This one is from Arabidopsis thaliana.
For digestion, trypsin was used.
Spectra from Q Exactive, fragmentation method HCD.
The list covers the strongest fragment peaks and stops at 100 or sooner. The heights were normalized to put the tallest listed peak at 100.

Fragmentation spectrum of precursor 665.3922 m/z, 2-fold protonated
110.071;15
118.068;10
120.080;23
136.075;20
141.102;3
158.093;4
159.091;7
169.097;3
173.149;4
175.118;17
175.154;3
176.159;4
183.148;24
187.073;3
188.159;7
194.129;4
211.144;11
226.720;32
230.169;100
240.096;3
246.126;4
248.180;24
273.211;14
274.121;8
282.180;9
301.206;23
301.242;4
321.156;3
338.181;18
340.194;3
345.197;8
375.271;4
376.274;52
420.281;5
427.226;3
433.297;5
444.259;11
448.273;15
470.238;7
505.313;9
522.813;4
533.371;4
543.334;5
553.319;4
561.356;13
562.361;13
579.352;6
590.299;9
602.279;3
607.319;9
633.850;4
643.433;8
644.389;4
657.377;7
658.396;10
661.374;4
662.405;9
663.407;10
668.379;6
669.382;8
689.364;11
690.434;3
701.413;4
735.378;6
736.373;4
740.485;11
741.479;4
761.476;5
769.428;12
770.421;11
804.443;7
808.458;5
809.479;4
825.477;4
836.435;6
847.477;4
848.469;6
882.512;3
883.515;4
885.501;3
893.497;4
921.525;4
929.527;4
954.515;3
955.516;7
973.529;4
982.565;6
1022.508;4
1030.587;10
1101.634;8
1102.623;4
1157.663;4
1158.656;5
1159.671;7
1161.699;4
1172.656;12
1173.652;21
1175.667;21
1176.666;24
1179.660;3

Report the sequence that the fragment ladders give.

A precursor at m/z 665.3922 with charge 2+ means a neutral mass of 1328.770 Da.

y series, reading in from the C-terminus, initial value water plus a proton (19.018):
y1 376.274: +357.256 = K(+229.16)
y2 505.313: +129.039 = E
y3 668.379: +163.066 = Y
y4 769.428: +101.049 = T
y5 882.512: +113.084 = L/I
From: last y ion; to: whole peptide (MH+); difference: 447.27 = a mass that would fit A + F, after taking off the terminal +229.16

b ladder, starting at 1.007 for a proton, read from the N-terminus:
b1 301.206: +300.199 = A with the terminal +229.16
b2 448.273: +147.067 = F
b3 561.356: +113.083 = L/I
b4 662.405: +101.049 = T
b5 825.477: +163.072 = Y
b6 954.515: +129.038 = E
What remains between the final b ion and the whole peptide (MH+, less water)? 357.25 = K(+229.16)

With a calculated mass of 1328.775 Da, (tmt)-AFLTYEK(tmt) is the matched peptide. The mass differences alone cannot distinguish L from I.

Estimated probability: 99%
Fragment ions: immonium F = 120.08; immonium Y = 136.08; intact tag = 230.17; a1 = 273.21; b1 = 301.21; y1 = 376.27; a2 = 420.28; b2 = 448.27; y2 = 505.31; b3 = 561.36; b4-H2O = 644.39; b4 = 662.41; y3 = 668.38; y4 = 769.43; y4 isotope = 770.42; b5 = 825.48; y5 = 882.51; b6 = 954.52